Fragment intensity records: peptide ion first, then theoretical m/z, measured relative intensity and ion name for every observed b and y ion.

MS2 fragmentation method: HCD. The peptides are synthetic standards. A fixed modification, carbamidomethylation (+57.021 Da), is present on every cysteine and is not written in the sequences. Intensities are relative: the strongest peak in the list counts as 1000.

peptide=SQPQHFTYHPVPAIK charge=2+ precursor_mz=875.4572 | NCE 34
> 147.113 ... 111 = y1
> 216.098 ... 343 = b2
> 260.197 ... 237 = y2
> 331.234 ... 146 = y3
> 428.287 ... 1000 = y4
> 563.757 ... 147 = b9 2+
> 578.268 ... 96 = b5
> 624.408 ... 226 = y6
> 655.356 ... 117 = y11 2+
> 767.912 ... 259 = y13 2+
> 924.530 ... 115 = y8
> 1025.578 ... 157 = y9
> 1126.506 ... 112 = b9
> 1172.646 ... 240 = y10
> 1309.705 ... 92 = y11
> 1322.628 ... 130 = b11
> 1534.817 ... 178 = y13

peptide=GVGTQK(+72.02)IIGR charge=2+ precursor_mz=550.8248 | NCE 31
> 157.097 ... 697 = b2
> 175.119 ... 250 = y1
> 214.119 ... 181 = b3
> 232.140 ... 958 = y2
> 315.166 ... 88 = b4
> 329.716 ... 16 = y5 2+
> 345.224 ... 663 = y3
> 393.745 ... 147 = y6 2+
> 435.258 ... 68 = b8 2+
> 443.225 ... 49 = b5
> 444.269 ... 89 = y7 2+
> 458.309 ... 664 = y4
> 463.769 ... 653 = b9 2+
> 472.780 ... 35 = y8 2+
> 522.314 ... 23 = y9 2+
> 643.341 ... 43 = b6
> 658.425 ... 830 = y5
> 756.425 ... 41 = b7
> 786.483 ... 494 = y6
> 869.509 ... 36 = b8
> 887.531 ... 176 = y7
> 926.531 ... 149 = b9
> 944.552 ... 1000 = y8

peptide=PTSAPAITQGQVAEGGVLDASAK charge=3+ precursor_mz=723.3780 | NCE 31
> 147.113 ... 211 = y1
> 199.108 ... 213 = b2
> 218.150 ... 90 = y2
> 246.127 ... 11 = y5 2+
> 286.140 ... 117 = b3
> 302.669 ... 3 = y6 2+
> 305.182 ... 222 = y3
> 357.177 ... 361 = b4
> 376.219 ... 297 = y4
> 454.230 ... 58 = b5
> 473.746 ... 13 = y10 2+
> 491.246 ... 312 = y5
> 525.267 ... 440 = b6
> 604.330 ... 331 = y6
> 638.351 ... 903 = b7
> 651.338 ... 72 = y14 2+
> 703.398 ... 151 = y7
> 739.398 ... 149 = b8
> 760.420 ... 274 = y8
> 765.892 ... 10 = y16 2+
> 817.441 ... 773 = y9
> 867.457 ... 109 = b9
> 906.479 ... 66 = y19 2+
> 924.479 ... 46 = b10
> 946.484 ... 571 = y10
> 1017.521 ... 1000 = y11
> 1052.537 ... 331 = b11
> 1116.589 ... 265 = y12
> 1151.605 ... 54 = b12
> 1244.648 ... 57 = y13
> 1301.670 ... 66 = y14
> 1351.685 ... 2 = b14
> 1465.728 ... 18 = b16
> 1564.797 ... 5 = b17

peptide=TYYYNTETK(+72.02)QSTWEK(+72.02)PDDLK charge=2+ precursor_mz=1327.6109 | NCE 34
> 147.113 ... 77 = y1
> 260.197 ... 203 = y2
> 265.118 ... 426 = b2
> 375.224 ... 141 = y3
> 428.182 ... 238 = b3
> 587.304 ... 1000 = y5
> 787.420 ... 458 = y6
> 1102.542 ... 191 = y8
> 1719.844 ... 120 = y13

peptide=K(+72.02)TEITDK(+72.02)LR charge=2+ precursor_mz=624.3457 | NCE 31
> 175.119 ... 1000 = y1
> 288.203 ... 193 = y2
> 302.171 ... 633 = b2
> 302.177 ... 633 = y4 2+
> 323.176 ... 43 = b5 2+
> 431.214 ... 365 = b3
> 488.319 ... 255 = y3
> 544.298 ... 24 = b4
> 603.346 ... 147 = y4
> 704.394 ... 519 = y5
> 760.372 ... 13 = b6
> 817.478 ... 270 = y6
> 946.520 ... 326 = y7
> 1047.568 ... 222 = y8

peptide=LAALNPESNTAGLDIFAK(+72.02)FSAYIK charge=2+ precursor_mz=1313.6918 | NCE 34
> 147.113 ... 198 = y1
> 185.128 ... 778 = b2
> 256.166 ... 1000 = b3
> 260.197 ... 196 = y2
> 369.250 ... 63 = b4
> 423.260 ... 196 = y3
> 483.293 ... 168 = b5
> 494.297 ... 135 = y4
> 581.329 ... 421 = y5
> 728.398 ... 424 = y6
> 928.514 ... 403 = y7
> 999.551 ... 348 = y8
> 1146.619 ... 386 = y9
> 1259.703 ... 252 = y10
> 1374.730 ... 291 = y11
> 1487.814 ... 68 = y12
> 1544.836 ... 374 = y13
> 1615.873 ... 297 = y14
> 1716.921 ... 95 = y15
> 1830.964 ... 101 = y16
> 1917.996 ... 128 = y17

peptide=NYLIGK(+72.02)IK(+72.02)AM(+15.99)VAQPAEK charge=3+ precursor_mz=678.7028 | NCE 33
> 147.113 ... 449 = y1
> 276.155 ... 220 = y2
> 278.114 ... 503 = b2
> 371.708 ... 161 = y7 2+
> 391.198 ... 619 = b3
> 444.245 ... 1000 = y4
> 504.282 ... 136 = b4
> 643.341 ... 423 = y6
> 742.409 ... 629 = y7
> 889.445 ... 165 = y8
> 960.482 ... 398 = y9
> 1160.598 ... 295 = y10

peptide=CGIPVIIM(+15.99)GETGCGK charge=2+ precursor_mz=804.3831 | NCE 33
> 147.113 ... 1000 = y1
> 204.134 ... 333 = y2
> 331.143 ... 217 = b3
> 421.186 ... 301 = y4

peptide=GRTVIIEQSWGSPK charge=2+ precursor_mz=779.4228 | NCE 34
> 147.113 ... 578 = y1
> 244.166 ... 1000 = y2
> 331.198 ... 67 = y3
> 388.219 ... 131 = y4
> 527.330 ... 142 = b5
> 640.414 ... 94 = b6
> 769.457 ... 235 = b7
> 897.515 ... 196 = b8
> 984.547 ... 274 = b9
> 1031.516 ... 87 = y9
> 1144.600 ... 124 = y10
> 1227.648 ... 200 = b11
> 1314.680 ... 638 = b12

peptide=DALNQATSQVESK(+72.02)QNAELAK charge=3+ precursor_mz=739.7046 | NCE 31
> 147.113 ... 1000 = y1
> 187.071 ... 531 = b2
> 218.150 ... 430 = y2
> 300.155 ... 411 = b3
> 331.234 ... 303 = y3
> 387.211 ... 30 = y7 2+
> 414.198 ... 168 = b4
> 460.277 ... 232 = y4
> 530.785 ... 160 = y9 2+
> 531.314 ... 353 = y5
> 542.257 ... 240 = b5
> 613.294 ... 313 = b6
> 644.841 ... 58 = y11 2+
> 645.357 ... 524 = y6
> 708.870 ... 32 = y12 2+
> 714.342 ... 213 = b7
> 773.415 ... 630 = y7
> 801.374 ... 62 = b8
> 902.458 ... 72 = y16 2+
> 929.432 ... 154 = b9
> 943.940 ... 11 = b17 2+
> 973.531 ... 286 = y8
> 1028.501 ... 119 = b10
> 1060.563 ... 604 = y9
> 1157.543 ... 39 = b11
> 1189.606 ... 524 = y10
> 1244.575 ... 28 = b12
> 1288.674 ... 230 = y11
> 1416.733 ... 30 = y12
> 1444.691 ... 11 = b13
> 1503.765 ... 22 = y13
> 1604.813 ... 14 = y14
> 1675.850 ... 24 = y15

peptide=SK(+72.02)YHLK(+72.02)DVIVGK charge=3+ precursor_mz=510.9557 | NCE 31
> 147.113 ... 1000 = y1
> 152.105 ... 20 = y3 2+
> 204.134 ... 643 = y2
> 288.155 ... 232 = b2
> 303.203 ... 368 = y3
> 416.287 ... 34 = y4
> 451.243 ... 168 = b6 2+
> 472.295 ... 39 = y8 2+
> 508.756 ... 259 = b7 2+
> 515.355 ... 101 = y5
> 540.824 ... 220 = y9 2+
> 588.278 ... 209 = b4
> 622.356 ... 480 = y10 2+
> 630.382 ... 129 = y6
> 692.877 ... 30 = b11 2+
> 701.362 ... 51 = b5
> 722.414 ... 45 = y11 2+
> 830.498 ... 13 = y7
> 901.478 ... 38 = b6
> 943.582 ... 85 = y8
> 1016.505 ... 85 = b7
> 1115.573 ... 158 = b8
> 1228.657 ... 47 = b9

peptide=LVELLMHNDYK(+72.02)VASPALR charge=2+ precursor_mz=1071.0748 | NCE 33
> 175.119 ... 357 = y1
> 213.160 ... 614 = b2
> 288.203 ... 61 = y2
> 342.202 ... 943 = b3
> 455.286 ... 609 = b4
> 456.293 ... 529 = y4
> 543.325 ... 270 = y5
> 568.370 ... 230 = b5
> 614.362 ... 412 = y6
> 699.411 ... 70 = b6
> 713.430 ... 347 = y7
> 721.873 ... 392 = y12 2+
> 787.393 ... 97 = y13 2+
> 836.470 ... 93 = b7
> 843.935 ... 55 = y14 2+
> 913.547 ... 269 = y8
> 950.513 ... 45 = b8
> 1065.540 ... 89 = b9
> 1076.610 ... 601 = y9
> 1191.637 ... 462 = y10
> 1228.603 ... 64 = b10
> 1305.680 ... 1000 = y11
> 1428.719 ... 63 = b11
> 1442.739 ... 994 = y12
> 1527.788 ... 96 = b12
> 1573.779 ... 715 = y13
> 1686.863 ... 264 = y14
> 1928.990 ... 56 = y16